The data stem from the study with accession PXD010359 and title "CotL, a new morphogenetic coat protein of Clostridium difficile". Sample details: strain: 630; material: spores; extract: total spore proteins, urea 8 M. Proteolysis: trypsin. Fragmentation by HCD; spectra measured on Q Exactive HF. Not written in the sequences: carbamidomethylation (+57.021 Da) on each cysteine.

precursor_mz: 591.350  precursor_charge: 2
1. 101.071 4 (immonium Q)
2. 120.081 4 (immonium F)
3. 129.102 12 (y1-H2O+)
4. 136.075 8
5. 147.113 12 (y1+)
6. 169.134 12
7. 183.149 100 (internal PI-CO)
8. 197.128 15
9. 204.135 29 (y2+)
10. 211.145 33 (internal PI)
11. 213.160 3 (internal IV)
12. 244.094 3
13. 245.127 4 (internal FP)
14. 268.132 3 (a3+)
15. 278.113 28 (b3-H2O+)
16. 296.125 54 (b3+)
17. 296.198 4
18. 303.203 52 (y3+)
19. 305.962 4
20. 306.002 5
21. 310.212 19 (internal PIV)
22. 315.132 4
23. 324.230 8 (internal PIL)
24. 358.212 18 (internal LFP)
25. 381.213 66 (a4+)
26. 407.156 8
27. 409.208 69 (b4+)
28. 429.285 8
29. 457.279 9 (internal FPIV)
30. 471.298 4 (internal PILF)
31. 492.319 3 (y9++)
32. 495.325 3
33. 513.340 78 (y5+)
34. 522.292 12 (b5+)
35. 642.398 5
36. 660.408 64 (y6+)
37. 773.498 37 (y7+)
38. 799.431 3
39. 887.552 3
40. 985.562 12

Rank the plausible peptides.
{"(-17.03)-QSPILFPIVGK": "99%"}

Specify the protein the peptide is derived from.
Glycoside hydrolase-type carbohydrate-binding protein (CD630_34400, Q180T9), residues 44 to 54.

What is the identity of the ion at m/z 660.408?
Assignment for m/z 660.408: y6+, i.e. the last 6 residues (FPIVGK), charge 1+.